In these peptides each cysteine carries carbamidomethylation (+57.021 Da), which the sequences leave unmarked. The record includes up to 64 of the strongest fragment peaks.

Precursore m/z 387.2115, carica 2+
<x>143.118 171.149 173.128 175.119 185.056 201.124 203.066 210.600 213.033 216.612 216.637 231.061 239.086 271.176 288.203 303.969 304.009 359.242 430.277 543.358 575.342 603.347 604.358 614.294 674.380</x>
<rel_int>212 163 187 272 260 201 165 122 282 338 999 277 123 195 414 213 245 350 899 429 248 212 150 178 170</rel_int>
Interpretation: DDIAALR
P(correct): 0.70
Next best: DDLAALR, probability 0.25
Mass alone cannot separate the I and L versions.
Ions assigned for the leading candidate: 175.119: y(1); 203.066: a(2); 231.061: b(2); 271.176: y(2)-NH3; 288.203: y(2); 359.242: y(3); 430.277: y(4); 543.358: y(5)

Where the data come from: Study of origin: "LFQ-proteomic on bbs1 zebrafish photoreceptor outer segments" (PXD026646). The sample analysed here came from Danio rerio. Recorded for this sample: material: photoreceptor outer segments (retina); genotype: bbs1 knockout; time: adult, 5 months; extract: sucrose gradient enriched outer segments. The protein sample was treated with trypsin for digestion. Fragment spectra were generated by HCD and measured on Q Exactive HF.